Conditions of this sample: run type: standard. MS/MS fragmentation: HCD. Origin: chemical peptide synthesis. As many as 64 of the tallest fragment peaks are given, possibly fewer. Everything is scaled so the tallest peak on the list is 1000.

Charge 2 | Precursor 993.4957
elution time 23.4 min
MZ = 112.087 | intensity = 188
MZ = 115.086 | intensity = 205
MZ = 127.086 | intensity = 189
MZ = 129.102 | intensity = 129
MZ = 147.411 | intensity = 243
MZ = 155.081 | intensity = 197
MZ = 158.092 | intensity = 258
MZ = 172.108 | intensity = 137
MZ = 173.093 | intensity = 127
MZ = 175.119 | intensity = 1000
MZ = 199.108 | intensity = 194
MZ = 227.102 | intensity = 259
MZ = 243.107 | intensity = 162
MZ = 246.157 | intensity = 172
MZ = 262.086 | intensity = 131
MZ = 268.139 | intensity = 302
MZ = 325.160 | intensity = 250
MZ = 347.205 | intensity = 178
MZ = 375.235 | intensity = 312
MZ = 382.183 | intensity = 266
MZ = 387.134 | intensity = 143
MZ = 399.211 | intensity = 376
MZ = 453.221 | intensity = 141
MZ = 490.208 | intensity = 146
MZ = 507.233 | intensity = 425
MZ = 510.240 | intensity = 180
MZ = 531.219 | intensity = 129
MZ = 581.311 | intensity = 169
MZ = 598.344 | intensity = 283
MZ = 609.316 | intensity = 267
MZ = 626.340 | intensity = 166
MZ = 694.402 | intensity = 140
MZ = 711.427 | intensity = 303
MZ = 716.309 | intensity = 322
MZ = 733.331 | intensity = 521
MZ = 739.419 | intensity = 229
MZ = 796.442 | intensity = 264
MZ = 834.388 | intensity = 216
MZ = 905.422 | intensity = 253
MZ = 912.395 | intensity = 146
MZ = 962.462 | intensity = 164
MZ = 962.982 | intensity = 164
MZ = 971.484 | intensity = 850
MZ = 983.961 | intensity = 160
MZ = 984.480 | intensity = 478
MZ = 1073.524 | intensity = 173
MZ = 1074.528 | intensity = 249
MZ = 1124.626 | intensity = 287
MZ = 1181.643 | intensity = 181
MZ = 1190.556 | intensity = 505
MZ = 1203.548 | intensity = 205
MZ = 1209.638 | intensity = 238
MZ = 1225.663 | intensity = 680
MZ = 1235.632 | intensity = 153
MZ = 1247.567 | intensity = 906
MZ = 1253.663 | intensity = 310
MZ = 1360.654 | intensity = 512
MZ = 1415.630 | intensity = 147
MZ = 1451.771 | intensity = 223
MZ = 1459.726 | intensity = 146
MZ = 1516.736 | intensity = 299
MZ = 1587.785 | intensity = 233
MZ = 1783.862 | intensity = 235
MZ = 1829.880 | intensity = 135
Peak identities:
- imm. R-NH3, 112.09
- int(GP-CO), 127.09
- int(GP), 155.08
- a3, 158.09
- int(TA), 173.09
- y1, 175.12
- int(TP), 199.11
- int(PE), 227.10
- b4, 243.11
- y2, 246.16
- int(C(+57.02)T), 262.09
- y3, 347.21
- b5-NH3, 382.18
- int(PEC(+57.02)), 387.13
- b5, 399.21
- b6-NH3, 453.22
- y4-NH3, 490.21
- y4, 507.23
- b7-NH3, 510.24
- a8, 598.34
- b8-NH3, 609.32
- b8, 626.34
- a9, 711.43
- y6-NH3, 716.31
- y6, 733.33
- b9, 739.42
- b10, 796.44
- y7, 834.39
- y8, 905.42
- prec-H2O++, 984.48
- y11, 1190.56
- a15, 1225.66
- y12, 1247.57
- b15, 1253.66
- y13, 1360.65
- y14, 1459.73
- y15, 1516.74
- y16, 1587.79
- y18-NH3, 1783.86
First choice: GGAGRAGVLGPSTATPEC(+57.02)TAR (confidence 0.99)
PTMs: carbamidomethylation on C18; Matched intensity: 68%; Observed mass: 1984.977 Da; Order not fixed by the main ion series: G1-G4, P11-T13, P16-E17